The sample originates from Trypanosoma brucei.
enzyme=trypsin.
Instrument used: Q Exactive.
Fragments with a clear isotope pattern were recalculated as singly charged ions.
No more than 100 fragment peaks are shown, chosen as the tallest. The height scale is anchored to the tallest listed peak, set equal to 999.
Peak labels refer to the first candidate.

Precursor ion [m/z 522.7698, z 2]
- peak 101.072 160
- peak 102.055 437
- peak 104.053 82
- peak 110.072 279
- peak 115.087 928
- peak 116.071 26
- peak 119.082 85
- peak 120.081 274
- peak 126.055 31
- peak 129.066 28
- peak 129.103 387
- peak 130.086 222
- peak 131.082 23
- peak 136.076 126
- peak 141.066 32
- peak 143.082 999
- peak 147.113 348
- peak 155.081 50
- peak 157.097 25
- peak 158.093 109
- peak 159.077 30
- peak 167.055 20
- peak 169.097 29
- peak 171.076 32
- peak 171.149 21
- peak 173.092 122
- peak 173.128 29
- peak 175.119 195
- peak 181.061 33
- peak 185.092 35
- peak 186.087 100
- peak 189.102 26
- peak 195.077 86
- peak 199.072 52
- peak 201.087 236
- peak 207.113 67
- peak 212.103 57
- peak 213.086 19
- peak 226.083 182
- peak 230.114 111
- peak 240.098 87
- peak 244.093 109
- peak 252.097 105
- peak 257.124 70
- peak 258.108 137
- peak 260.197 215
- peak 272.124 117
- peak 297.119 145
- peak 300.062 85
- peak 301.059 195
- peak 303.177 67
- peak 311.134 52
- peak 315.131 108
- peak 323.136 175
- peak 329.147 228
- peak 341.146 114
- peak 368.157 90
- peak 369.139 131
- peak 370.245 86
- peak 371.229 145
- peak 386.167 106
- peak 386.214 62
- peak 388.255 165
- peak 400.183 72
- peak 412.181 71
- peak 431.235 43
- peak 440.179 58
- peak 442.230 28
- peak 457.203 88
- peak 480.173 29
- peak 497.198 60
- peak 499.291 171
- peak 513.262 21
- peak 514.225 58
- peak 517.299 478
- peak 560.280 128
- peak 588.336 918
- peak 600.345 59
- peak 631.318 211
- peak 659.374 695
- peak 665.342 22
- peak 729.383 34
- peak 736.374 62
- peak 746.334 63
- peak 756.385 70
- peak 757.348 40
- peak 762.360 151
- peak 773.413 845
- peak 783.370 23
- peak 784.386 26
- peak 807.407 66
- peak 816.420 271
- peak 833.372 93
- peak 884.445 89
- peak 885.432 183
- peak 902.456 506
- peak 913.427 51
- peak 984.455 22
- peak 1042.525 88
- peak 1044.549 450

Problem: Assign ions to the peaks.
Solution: {"143.082": "b2", "115.087": "a2", "588.336": "y5", "773.413": "y7", "659.374": "y6", "902.456": "y8", "517.299": "y4", "102.055": "imm. E", "129.103": "y1-H2O", "147.113": "y1", "201.087": "int. AE", "329.147": "int. AEQ", "130.086": "y1-NH3", "260.197": "y2", "885.432": "y8-NH3", "226.083": "int. EN-H2O", "499.291": "y4-H2O", "388.255": "y3", "101.072": "imm. Q", "297.119": "int. AEN-H2O", "371.229": "y3-NH3", "258.108": "int. EQ", "369.139": "b4-NH3", "173.092": "int. AE-CO", "272.124": "b3", "230.114": "int. EQ-CO", "158.093": "int. NA-CO", "244.093": "int. EN", "315.131": "int. AEN", "386.167": "b4", "186.087": "int. NA", "368.157": "b4-H2O", "884.445": "y8-H2O", "457.203": "b5", "240.098": "int. EQ-H2O", "370.245": "y3-H2O", "400.183": "int. AAEQ", "257.124": "int. NAA", "756.385": "y7-NH3", "440.179": "b5-NH3", "311.134": "int. AEQ-H2O", "442.230": "int. AEQI"}

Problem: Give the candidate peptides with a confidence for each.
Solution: AAENAAEQIK (high)

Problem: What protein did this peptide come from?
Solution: Succinate--CoA ligase [ADP-forming] subunit beta, mitochondrial (Tb10.6k15.3250, Q38AM2), residues 289 to 298.

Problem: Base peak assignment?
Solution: m/z 143.082, ion b2, the first 2 residues (AA), charge 1+.

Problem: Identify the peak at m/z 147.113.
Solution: m/z: 147.113 | Ion: y1 | Description: the last residue (K), charge 1+

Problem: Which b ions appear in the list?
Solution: b2, b3, b4 and b5.